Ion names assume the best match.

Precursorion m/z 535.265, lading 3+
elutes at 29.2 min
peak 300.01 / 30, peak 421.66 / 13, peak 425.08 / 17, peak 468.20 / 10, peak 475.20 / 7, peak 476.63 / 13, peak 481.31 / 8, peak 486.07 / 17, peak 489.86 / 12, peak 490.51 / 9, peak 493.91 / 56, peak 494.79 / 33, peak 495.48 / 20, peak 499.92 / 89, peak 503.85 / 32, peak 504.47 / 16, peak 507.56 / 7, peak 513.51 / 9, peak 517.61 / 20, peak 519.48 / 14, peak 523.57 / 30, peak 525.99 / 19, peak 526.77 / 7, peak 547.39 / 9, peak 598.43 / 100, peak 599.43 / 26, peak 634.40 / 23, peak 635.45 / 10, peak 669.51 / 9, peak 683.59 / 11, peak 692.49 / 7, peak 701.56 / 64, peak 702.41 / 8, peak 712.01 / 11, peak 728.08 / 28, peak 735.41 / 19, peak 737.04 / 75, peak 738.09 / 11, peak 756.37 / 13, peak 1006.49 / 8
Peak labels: 547.39 [y5], 634.40 [y6], 735.41 [y7], 425.08 [y8 2+], 701.56 [y13 2+], 468.20 [y13 3+], 737.04 [y14 2+], 756.37 [b7], 692.49 [y13-H2O 2+], 728.08 [y14-H2O 2+], 635.45 [y6 13C]
Call: MATEHGEITSAVVMK (99%)
Mods: none
Calculated monoisotopic mass: 1602.7746 Da
Explained intensity: 30%
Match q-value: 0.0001

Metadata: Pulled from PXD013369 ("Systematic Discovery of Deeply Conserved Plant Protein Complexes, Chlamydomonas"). Source species: Chlamydomonas reinhardtii. Conditions of this sample: run type: fraction series; material: whole cells; fraction: 50. Digestion enzyme: trypsin. The experiment used CID for fragmentation. MS2 resolution: low (0.5 m/z tolerance).